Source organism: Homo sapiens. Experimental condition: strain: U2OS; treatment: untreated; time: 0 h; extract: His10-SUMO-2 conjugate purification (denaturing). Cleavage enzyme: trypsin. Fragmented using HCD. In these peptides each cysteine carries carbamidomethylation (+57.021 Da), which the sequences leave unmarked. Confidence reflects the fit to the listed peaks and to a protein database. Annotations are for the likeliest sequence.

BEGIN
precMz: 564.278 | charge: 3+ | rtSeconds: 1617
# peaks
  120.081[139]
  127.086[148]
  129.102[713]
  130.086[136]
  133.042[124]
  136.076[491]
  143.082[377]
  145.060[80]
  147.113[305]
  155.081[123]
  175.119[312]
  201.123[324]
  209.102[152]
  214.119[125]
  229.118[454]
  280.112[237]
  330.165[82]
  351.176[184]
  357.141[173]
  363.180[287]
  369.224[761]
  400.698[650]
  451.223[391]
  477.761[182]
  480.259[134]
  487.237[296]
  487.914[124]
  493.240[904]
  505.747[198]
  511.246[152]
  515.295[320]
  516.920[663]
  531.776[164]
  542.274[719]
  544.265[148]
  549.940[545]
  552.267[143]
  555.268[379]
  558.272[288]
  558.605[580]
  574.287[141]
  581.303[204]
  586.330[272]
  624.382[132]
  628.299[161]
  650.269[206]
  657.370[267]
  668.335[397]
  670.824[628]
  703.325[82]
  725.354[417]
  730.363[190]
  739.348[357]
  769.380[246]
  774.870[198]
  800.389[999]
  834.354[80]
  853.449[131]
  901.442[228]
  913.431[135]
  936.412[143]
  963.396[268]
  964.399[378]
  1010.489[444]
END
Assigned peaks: 120.081: immonium F, 143.082: b1, 175.119: y1, 214.119: b2, 351.176: b3, 480.259: y4, 493.240: y14³⁺, 505.747: y10²⁺, 516.920: y15³⁺, 558.272: parent-H2O³⁺, 558.605: parent-NH3³⁺, 581.303: y5, 668.335: y6, 670.824: y13²⁺, 739.348: y14²⁺, 769.380: y7, 774.870: y15²⁺, 913.431: y9, 1010.489: y10
Ranked matches:
- [Carbamyl]-VAHSDKPGSTSTASFR (99%)
Theoretical neutral mass: 1689.8071 Da | Matched intensity: 34% | Source protein: Vesicle-associated membrane protein-associated protein A (VAPA, Q9P0L0) | Observed mass: 1689.812 Da | Stretches of unproven order: S4-K6, G8-S9, A13-F15